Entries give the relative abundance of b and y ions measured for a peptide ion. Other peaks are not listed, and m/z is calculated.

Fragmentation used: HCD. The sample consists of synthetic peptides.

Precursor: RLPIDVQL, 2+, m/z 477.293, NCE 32
	picco 132.102 int. 0.09 <y1>
	picco 260.160 int. 0.02 <y2>
	picco 270.192 int. 0.06 <b2>
	picco 298.182 int. 0.02 <b5(2+)>
	picco 480.329 int. 0.07 <b4>
	picco 595.356 int. 1.00 <b5>
	picco 694.425 int. 0.21 <b6>
	picco 822.483 int. 0.11 <b7>

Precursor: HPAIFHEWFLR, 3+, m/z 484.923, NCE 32
	picco 175.119 int. 0.43 <y1>
	picco 235.119 int. 0.34 <b2>
	picco 288.203 int. 0.15 <y2>
	picco 306.156 int. 0.11 <b3>
	picco 352.187 int. 0.25 <b6(2+)>
	picco 416.709 int. 0.14 <b7(2+)>
	picco 419.240 int. 0.09 <b4>
	picco 435.271 int. 0.46 <y3>
	picco 444.230 int. 0.38 <y6(2+)>
	picco 517.764 int. 0.20 <y7(2+)>
	picco 566.309 int. 0.62 <b5>
	picco 574.306 int. 0.23 <y8(2+)>
	picco 609.825 int. 0.29 <y9(2+)>
	picco 621.351 int. 0.96 <y4>
	picco 658.351 int. 0.67 <y10(2+)>
	picco 750.393 int. 1.00 <y5>
	picco 887.452 int. 0.65 <y6>
	picco 1034.521 int. 0.69 <y7>
	picco 1147.605 int. 0.17 <y8>
	picco 1218.642 int. 0.09 <y9>

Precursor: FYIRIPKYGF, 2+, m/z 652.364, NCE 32
	picco 166.086 int. 0.29 <y1>
	picco 223.108 int. 0.31 <y2>
	picco 311.139 int. 0.30 <b2>
	picco 347.208 int. 0.03 <b5(2+)>
	picco 386.171 int. 0.23 <y3>
	picco 395.734 int. 0.03 <b6(2+)>
	picco 424.223 int. 0.02 <b3>
	picco 440.756 int. 0.02 <y7(2+)>
	picco 459.782 int. 0.09 <b7(2+)>
	picco 497.298 int. 0.05 <y8(2+)>
	picco 514.266 int. 0.09 <y4>
	picco 541.313 int. 0.74 <b8(2+)>
	picco 569.824 int. 0.44 <b9(2+)>
	picco 578.829 int. 0.34 <y9(2+)>
	picco 580.324 int. 0.51 <b4>
	picco 611.319 int. 0.29 <y5>
	picco 693.408 int. 0.45 <b5>
	picco 724.403 int. 0.06 <y6>
	picco 790.461 int. 0.03 <b6>
	picco 880.504 int. 0.11 <y7>
	picco 918.556 int. 1.00 <b7>
	picco 993.588 int. 0.28 <y8>
	picco 1081.619 int. 0.08 <b8>
	picco 1138.641 int. 0.03 <b9>
	picco 1156.651 int. 0.12 <y9>

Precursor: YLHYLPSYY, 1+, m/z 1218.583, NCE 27
	picco 277.155 int. 0.01 <b2>
	picco 345.145 int. 0.03 <y2>
	picco 414.214 int. 0.81 <b3>
	picco 529.229 int. 0.16 <y4>
	picco 577.277 int. 0.88 <b4>
	picco 642.313 int. 0.13 <y5>
	picco 690.361 int. 1.00 <b5>
	picco 787.414 int. 0.03 <b6>
	picco 805.377 int. 0.01 <y6>
	picco 874.446 int. 0.03 <b7>
	picco 942.436 int. 0.13 <y7>
	picco 1037.509 int. 0.08 <b8>
	picco 1055.520 int. 0.01 <y8>

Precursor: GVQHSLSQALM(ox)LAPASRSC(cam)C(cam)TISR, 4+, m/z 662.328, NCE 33
	picco 175.119 int. 0.07 <y1>
	picco 419.214 int. 0.02 <b8(2+)>
	picco 422.215 int. 0.02 <b4>
	picco 432.205 int. 0.03 <y11(3+)>
	picco 454.733 int. 0.10 <b9(2+)>
	picco 509.247 int. 0.04 <b5>
	picco 511.275 int. 0.05 <b10(2+)>
	picco 563.758 int. 0.03 <y9(2+)>
	picco 584.793 int. 0.06 <b11(2+)>
	picco 599.277 int. 0.05 <y10(2+)>
	picco 622.331 int. 0.05 <b6>
	picco 636.313 int. 0.02 <y5>
	picco 641.335 int. 0.02 <b12(2+)>
	picco 647.803 int. 1.00 <y11(2+)>
	picco 683.322 int. 0.38 <y12(2+)>
	picco 709.363 int. 0.05 <b7>
	picco 739.864 int. 0.41 <y13(2+)>
	picco 813.381 int. 0.21 <y14(2+)>
	picco 837.421 int. 0.08 <b8>
	picco 869.923 int. 0.04 <y15(2+)>
	picco 883.376 int. 0.02 <y7>
	picco 905.442 int. 0.02 <y16(2+)>
	picco 908.458 int. 0.22 <b9>
	picco 1021.543 int. 0.05 <b10>
	picco 1168.578 int. 0.03 <b11>